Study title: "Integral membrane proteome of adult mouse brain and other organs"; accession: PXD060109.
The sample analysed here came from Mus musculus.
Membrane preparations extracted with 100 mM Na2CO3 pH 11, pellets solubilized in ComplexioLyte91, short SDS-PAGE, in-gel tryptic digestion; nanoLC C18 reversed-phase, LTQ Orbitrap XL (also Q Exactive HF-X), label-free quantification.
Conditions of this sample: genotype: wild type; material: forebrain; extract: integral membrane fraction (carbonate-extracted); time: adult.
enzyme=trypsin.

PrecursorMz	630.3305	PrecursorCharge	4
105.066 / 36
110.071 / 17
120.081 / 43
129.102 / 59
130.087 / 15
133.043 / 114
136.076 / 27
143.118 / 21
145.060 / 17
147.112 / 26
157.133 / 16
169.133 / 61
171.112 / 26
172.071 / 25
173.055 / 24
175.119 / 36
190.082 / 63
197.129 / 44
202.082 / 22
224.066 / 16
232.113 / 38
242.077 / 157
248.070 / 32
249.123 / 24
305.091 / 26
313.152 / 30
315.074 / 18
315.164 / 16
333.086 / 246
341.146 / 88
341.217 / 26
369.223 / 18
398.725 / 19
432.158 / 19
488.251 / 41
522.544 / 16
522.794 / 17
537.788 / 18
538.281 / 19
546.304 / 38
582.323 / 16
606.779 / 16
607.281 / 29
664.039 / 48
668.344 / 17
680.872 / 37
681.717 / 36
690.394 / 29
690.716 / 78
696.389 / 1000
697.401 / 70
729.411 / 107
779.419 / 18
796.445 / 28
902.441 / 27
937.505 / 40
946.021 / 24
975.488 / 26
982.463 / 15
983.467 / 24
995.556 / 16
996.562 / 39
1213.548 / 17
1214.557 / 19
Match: DGC[Carbamidomethyl]VPVFQVRPTAPPTPSSRPPR
Certainty: 0.90
Elemental formula: C110H176N34O32S
Calculated mass: 2517.2911 Da
Error: +0.7 ppm
Intensity explained: 61%
Bonds covered: 10 of 22
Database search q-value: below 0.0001
Protein: XK-related protein 4 (Xkr4, Q5GH67)
Residues: 564-586
Organism: Mus musculus
Observed mass: 2517.293 Da
Stretches of unproven order: D1-G2, F7-R10, P11-A13, P14-T16, P17-R20
Assigned peaks:
105.066 / 36 = unassigned
110.071 / 17 = unassigned
120.081 / 43 = imm(F)
129.102 / 59 = unassigned
130.087 / 15 = unassigned
133.043 / 114 = imm(C(cam))
136.076 / 27 = unassigned
143.118 / 21 = unassigned
145.060 / 17 = a2
147.112 / 26 = unassigned
157.133 / 16 = unassigned
169.133 / 61 = int(VP-CO)
171.112 / 26 = unassigned
172.071 / 25 = unassigned
173.055 / 24 = b2
175.119 / 36 = y1
190.082 / 63 = unassigned
197.129 / 44 = int(VP)
202.082 / 22 = unassigned
224.066 / 16 = unassigned
232.113 / 38 = unassigned
242.077 / 157 = unassigned
248.070 / 32 = unassigned
249.123 / 24 = unassigned
305.091 / 26 = a3
313.152 / 30 = unassigned
315.074 / 18 = b3-H2O
315.164 / 16 = unassigned
333.086 / 246 = b3
341.146 / 88 = unassigned
341.217 / 26 = unassigned
369.223 / 18 = y3
398.725 / 19 = y7 2+
432.158 / 19 = b4
488.251 / 41 = unassigned
522.544 / 16 = unassigned
522.794 / 17 = unassigned
537.788 / 18 = y10-NH3 2+
538.281 / 19 = unassigned
546.304 / 38 = y10 2+
582.323 / 16 = unassigned
606.779 / 16 = unassigned
607.281 / 29 = unassigned
664.039 / 48 = y18 3+
668.344 / 17 = unassigned
680.872 / 37 = y13 2+
681.717 / 36 = unassigned
690.394 / 29 = unassigned
690.716 / 78 = unassigned
696.389 / 1000 = y19 3+
697.401 / 70 = unassigned
729.411 / 107 = y20 3+
779.419 / 18 = y7-NH3
796.445 / 28 = y7
902.441 / 27 = unassigned
937.505 / 40 = y17-NH3 2+
946.021 / 24 = y17 2+
975.488 / 26 = unassigned
982.463 / 15 = unassigned
983.467 / 24 = unassigned
995.556 / 16 = y18 2+
996.562 / 39 = unassigned
1213.548 / 17 = unassigned
1214.557 / 19 = unassigned